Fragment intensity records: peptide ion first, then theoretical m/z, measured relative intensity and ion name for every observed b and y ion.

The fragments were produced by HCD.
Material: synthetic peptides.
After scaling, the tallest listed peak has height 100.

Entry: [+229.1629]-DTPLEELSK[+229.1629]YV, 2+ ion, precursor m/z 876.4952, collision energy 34
345.197	100	b1
446.245	72	b2
543.298	2	b3
638.407	20	y3
653.876	4	y9++
656.382	22	b4
725.440	33	y4
736.424	41	b9++
785.424	24	b5
817.956	29	b10++
838.524	23	y5
914.467	34	b6
967.566	21	y6
1027.551	20	b7
1096.609	17	y7
1114.583	7	b8
1209.693	6	y8
1306.746	34	y9
1407.793	15	y10

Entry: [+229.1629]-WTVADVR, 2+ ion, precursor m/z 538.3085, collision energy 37
175.119	21	y1
274.187	100	y2
416.250	7	b1
517.297	6	b2
616.366	4	b3
660.367	2	y6
687.403	3	b4
802.430	26	b5

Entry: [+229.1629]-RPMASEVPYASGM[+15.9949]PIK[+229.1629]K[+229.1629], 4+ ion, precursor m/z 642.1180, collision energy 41
307.686	2	b3++
343.204	2	b4++
367.270	8	y2++
376.276	31	y1
386.271	16	b1
386.720	13	b5++
423.812	3	y3++
451.242	100	b6++
472.339	52	y4++
483.324	1	b2
500.776	34	b7++
549.302	26	b8++
574.367	2	y6++
614.365	3	b3
617.883	5	y7++
630.834	13	b9++
653.402	6	y8++
666.353	7	b10++
685.402	4	b4
709.869	3	b11++
727.400	3	y16+++
733.534	9	y2
734.934	2	y9++
738.379	7	b12++
772.434	6	b5
783.460	5	y10++
846.618	2	y3
901.476	62	b6
943.670	16	y4
1000.545	18	b7
1260.661	2	b9

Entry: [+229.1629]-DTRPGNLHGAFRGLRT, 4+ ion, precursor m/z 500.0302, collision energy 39
120.066	10	y1
276.167	2	y2
301.677	18	b3++
338.858	4	y9+++
345.197	100	b1
374.207	10	b8+++
375.224	4	y6++
393.214	13	b9+++
416.893	4	b10+++
435.735	28	b6++
439.254	9	y8++
465.925	6	y13+++
492.277	37	b7++
507.783	16	y9++
517.959	68	y14+++
536.957	7	b13+++
551.641	44	y15+++
560.807	7	b8++
564.325	6	y10++
574.651	5	b14+++
589.317	10	b9++
621.347	6	y11++
624.836	5	b10++
649.857	8	y12++
698.384	28	y13++
699.399	7	b4
776.434	3	y14++
861.474	8	b14++

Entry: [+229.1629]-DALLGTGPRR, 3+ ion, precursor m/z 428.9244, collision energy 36
175.119	31	y1
214.640	3	y3++
243.151	7	y4++
293.675	5	y5++
322.185	7	y6++
345.197	20	b1
378.727	6	y7++
416.234	74	b2
428.273	4	y3
435.269	4	y8++
470.788	34	y9++
485.294	5	y4
529.318	100	b3
555.827	8	b9++
586.342	3	y5
642.402	10	b4
643.363	11	y6
699.424	13	b5
756.448	6	y7
857.493	1	b7

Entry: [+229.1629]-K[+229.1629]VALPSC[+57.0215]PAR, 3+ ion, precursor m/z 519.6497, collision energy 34
175.119	45	y1
294.218	21	b1++
343.209	9	y3
343.752	30	b2++
344.166	13	y6++
379.270	100	b3++
435.812	84	b4++
484.339	2	b5++
503.239	6	y4
527.855	22	b6++
587.428	3	b1
590.271	10	y5
607.870	33	b7++
686.497	4	b2
687.324	67	y6
691.915	12	b9++
757.534	8	b3
800.408	11	y7
870.618	9	b4
871.445	11	y8
970.514	7	y9

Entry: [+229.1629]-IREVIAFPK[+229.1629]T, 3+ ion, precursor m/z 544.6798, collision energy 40
120.066	4	y1
250.181	12	b2++
287.692	16	y3++
314.703	31	b3++
343.254	7	b1
361.226	2	y4++
364.237	22	b4++
420.779	31	b5++
456.297	43	b6++
477.323	28	y2
499.355	3	b2
529.832	18	b7++
574.376	100	y3
578.358	3	b8++
628.398	3	b3
721.445	15	y4
727.466	9	b4
792.482	8	y5
840.550	9	b5
905.566	3	y6
911.588	19	b6
1004.634	1	y7
1058.656	8	b7

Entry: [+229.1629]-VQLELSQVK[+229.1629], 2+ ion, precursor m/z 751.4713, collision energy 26
329.239	100	b1
376.276	91	y1
457.297	62	b2
475.344	40	y2
570.381	37	b3
587.356	3	y8++
603.403	23	y3
690.435	62	y4
699.424	71	b4
803.519	56	y5
812.508	45	b5
899.540	20	b6
932.561	40	y6
1027.599	26	b7
1045.646	30	y7
1126.667	34	b8
1173.704	58	y8

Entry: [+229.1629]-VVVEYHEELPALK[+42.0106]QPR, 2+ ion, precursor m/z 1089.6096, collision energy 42
175.119	13	y1
272.172	17	y2
329.239	100	b1
400.230	4	y3
428.307	73	b2
527.375	34	b3
570.336	5	y4
607.816	11	b8++
656.418	46	b4
664.358	2	b9++
683.420	4	y5
819.481	19	b5
851.510	18	y7
956.540	5	b6
964.594	11	y8
1085.583	3	b7
1093.636	8	y9
1214.625	4	b8
1222.679	4	y10
1359.738	6	y11
1522.801	2	y12

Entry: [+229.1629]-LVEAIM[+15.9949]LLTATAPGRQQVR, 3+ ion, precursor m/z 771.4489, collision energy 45
175.119	46	y1
274.187	4	y2
343.254	53	b1
402.246	4	y3
420.744	10	y7++
442.323	26	b2
456.262	12	y8++
506.786	4	y9++
530.305	9	y4
542.305	13	y10++
571.365	61	b3
592.828	3	y11++
642.402	100	b4
705.912	6	y13++
755.486	60	b5
840.480	10	y7
902.522	13	b6
911.517	7	y8
1012.565	5	y9
1083.602	5	y10
1184.649	9	y11
1297.734	5	y12

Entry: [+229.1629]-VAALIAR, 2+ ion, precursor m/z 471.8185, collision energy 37
175.119	65	y1
246.156	6	y2
329.239	10	b1
400.276	12	b2
471.313	100	b3
472.324	99	y4
543.361	6	y5
584.397	57	b4
614.398	20	y6
697.481	18	b5
768.518	8	b6

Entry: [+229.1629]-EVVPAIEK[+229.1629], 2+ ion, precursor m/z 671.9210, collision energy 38
359.213	51	b1
376.276	26	y1
393.750	2	y5++
458.281	82	b2
505.318	19	y2
557.350	81	b3
618.402	12	y3
654.402	3	b4
689.440	5	y4
725.440	9	b5
786.492	100	y5
838.524	6	b6
885.561	15	y6
967.566	5	b7
984.629	9	y7

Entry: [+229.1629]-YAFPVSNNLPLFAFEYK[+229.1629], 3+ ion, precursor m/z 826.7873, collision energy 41
376.276	42	y1
393.234	15	b1
464.271	35	b2
539.339	39	y2
611.339	100	b3
668.382	21	y3
708.392	7	b4
807.460	27	b5
815.450	24	y4
886.487	19	y5
894.492	8	b6
1008.535	9	b7
1033.556	11	y6
1122.578	13	b8
1146.640	3	y7
1235.662	4	b9
1243.692	13	y8